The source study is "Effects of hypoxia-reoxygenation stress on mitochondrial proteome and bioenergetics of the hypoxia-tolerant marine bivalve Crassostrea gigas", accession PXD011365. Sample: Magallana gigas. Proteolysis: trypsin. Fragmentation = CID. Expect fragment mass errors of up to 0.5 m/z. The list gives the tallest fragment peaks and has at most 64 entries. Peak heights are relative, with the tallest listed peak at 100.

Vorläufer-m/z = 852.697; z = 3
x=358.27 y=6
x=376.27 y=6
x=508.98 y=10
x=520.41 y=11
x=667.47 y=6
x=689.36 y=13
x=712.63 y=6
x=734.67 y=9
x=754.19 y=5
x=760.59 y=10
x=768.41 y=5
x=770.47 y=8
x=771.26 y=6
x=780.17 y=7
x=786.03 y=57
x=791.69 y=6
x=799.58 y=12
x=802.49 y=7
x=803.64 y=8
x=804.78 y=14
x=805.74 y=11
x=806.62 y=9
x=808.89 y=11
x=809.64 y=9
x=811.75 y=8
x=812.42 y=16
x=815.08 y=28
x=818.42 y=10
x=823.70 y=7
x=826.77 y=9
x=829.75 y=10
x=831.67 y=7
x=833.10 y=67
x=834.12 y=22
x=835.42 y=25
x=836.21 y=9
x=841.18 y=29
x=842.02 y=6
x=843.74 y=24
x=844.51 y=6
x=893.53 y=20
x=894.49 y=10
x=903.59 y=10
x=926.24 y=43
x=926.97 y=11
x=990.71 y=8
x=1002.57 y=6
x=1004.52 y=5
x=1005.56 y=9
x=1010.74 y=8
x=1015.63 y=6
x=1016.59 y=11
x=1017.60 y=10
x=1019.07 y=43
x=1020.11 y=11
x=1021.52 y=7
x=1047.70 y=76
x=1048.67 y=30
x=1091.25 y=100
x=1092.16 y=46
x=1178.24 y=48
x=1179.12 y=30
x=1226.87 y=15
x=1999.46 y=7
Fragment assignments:
* 520.41 = y4
* 667.47 = y5 +F
* 893.53 = y7 +PE
* 1021.52 = y8 +Q
* 804.78 = y13^2
* 833.10 = y14^2 +G
* 926.24 = y15^2 +W
* 990.71 = y16^2 +E
* 1047.70 = y18^2 +GG
* 1091.25 = y19^2 +S
* 1178.24 = y20^2 +C(pam)
* 786.03 = y20^3
* 815.08 = y21^3 +S
* 376.27 = b3 +NSC(pam)
* 768.41 = b14^2
* 1004.52 = y8-NH3
* 358.27 = b3-H2O
* 689.36 = b7-NH3
* 1019.07 = y17^2 or b18^2
* 894.49 = y7 iso1
Proposed sequence: NSC(pam)SGGEWGGEERDQPEFPFEK (90%)
PTMs: propionamide on C3
Elemental formula: C109H154N30O40S
Calculated mass: 2555.0659 Da
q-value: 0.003